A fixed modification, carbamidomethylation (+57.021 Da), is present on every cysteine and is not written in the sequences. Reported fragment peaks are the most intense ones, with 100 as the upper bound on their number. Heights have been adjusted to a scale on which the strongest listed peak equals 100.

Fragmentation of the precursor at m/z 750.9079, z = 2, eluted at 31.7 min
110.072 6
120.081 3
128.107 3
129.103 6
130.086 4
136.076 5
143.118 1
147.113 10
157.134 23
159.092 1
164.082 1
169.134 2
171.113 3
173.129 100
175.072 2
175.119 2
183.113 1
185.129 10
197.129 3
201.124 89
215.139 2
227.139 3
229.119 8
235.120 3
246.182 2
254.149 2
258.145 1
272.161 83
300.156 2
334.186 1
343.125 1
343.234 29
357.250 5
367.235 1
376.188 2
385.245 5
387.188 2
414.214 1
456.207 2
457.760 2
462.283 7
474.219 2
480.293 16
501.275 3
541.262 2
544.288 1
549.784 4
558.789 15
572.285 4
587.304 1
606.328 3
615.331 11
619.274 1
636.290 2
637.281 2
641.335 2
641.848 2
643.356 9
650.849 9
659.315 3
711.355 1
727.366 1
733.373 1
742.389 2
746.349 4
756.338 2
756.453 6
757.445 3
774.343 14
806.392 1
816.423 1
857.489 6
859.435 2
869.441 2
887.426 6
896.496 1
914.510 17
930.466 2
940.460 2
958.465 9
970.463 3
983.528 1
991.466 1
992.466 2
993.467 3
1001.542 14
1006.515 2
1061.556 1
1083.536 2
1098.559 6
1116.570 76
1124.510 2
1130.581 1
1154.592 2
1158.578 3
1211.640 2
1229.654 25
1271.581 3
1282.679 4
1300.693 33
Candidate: TVALN[Deamidated]SGTLYHPVK
Est. probability: 0.99
Modifications: deamidation on N5
Precursor mass error: +1.9 ppm
Matched intensity: 85%
Backbone bonds with an ion: 11 of 13
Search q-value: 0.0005
Observed mass: 1499.801 Da
Residues whose order the peaks leave open: T1-V2, T8-L9
What each peak is: 147.113 = y1, 246.182 = y2, 343.234 = y3, 480.293 = y4, 643.356 = y5, 857.489 = y7, 914.510 = y8, 457.760 = y8 2+, 1001.542 = y9, 501.275 = y9 2+, 1116.570 = y10, 558.789 = y10 2+, 1229.654 = y11, 615.331 = y11 2+, 1300.693 = y12, 650.849 = y12 2+, 201.124 = b2, 272.161 = b3, 385.245 = b4, 587.304 = b6, 1158.578 = b11, 129.103 = y1-H2O, 130.086 = y1-NH3, 462.283 = y4-H2O, 896.496 = y8-H2O, 983.528 = y9-H2O, 1098.559 = y10-H2O, 549.784 = y10-H2O 2+, 1211.640 = y11-H2O, 606.328 = y11-H2O 2+, 1282.679 = y12-H2O, 641.848 = y12-H2O 2+, 183.113 = b2-H2O, 254.149 = b3-H2O, 367.235 = b4-H2O, 727.366 = b8-H2O, 173.129 = a2, 357.250 = a4, 1130.581 = a11, 742.389 = precursor-NH3 2+, 143.118 = internal VA-CO, 157.134 = internal AL-CO, 169.134 = internal PV-CO, 171.113 = internal VA, 185.129 = internal AL, 197.129 = internal PV, 215.139 = internal TL, 229.119 = internal LN[Deamidated], 235.120 = internal HP, 300.156 = internal ALN[Deamidated], 334.186 = internal HPV, 387.188 = internal ALN[Deamidated]S, 414.214 = internal LYH, 110.072 = Imm-H, 136.076 = Imm-Y

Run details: Species of origin: Photorhabdus laumondii. Cleavage enzyme: trypsin. Note that the instrument was Q Exactive.